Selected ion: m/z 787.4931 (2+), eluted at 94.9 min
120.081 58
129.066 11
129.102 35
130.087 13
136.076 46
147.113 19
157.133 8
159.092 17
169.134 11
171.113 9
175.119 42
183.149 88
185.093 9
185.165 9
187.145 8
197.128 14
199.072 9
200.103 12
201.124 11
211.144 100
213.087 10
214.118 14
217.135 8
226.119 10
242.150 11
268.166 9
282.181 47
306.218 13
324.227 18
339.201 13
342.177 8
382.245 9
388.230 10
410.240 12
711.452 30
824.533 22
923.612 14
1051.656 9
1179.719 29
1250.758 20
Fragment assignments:
175.12	y1 +R
388.23	y3 +VN
711.45	y6 +PII
824.53	y7 +L
923.61	y8 +V
1051.66	y9 +Q
1179.72	y11 +GA
1250.76	y12 +A
211.14	b2 +LP
324.23	b3 +L
306.22	b3-18
183.15	a2
129.07	int. AG
200.10	int. AQ
214.12	int. VN
242.15	int. LAG
282.18	int. PLA
339.20	int. PLAG
410.24	int. PLAGA
Peptide: LPLAGAQVLPIIVNR
Match probability: 99%
Modified residues: none
Molecular formula: C73H128N20O18
Calculated monoisotopic mass: 1572.9715 Da
Backbone bonds with an ion: 9 of 14
Stretches of unproven order: L1-P2, G5-A6, P10-I12, V13-N14

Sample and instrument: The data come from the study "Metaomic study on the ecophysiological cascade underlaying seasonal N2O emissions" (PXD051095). Conditions of this sample: organism: wastewater treatment plant microbial community; extract: total protein, tryptic peptides. Digestion enzyme: trypsin. The instrument was Q Exactive Plus, and the fragmentation method was HCD.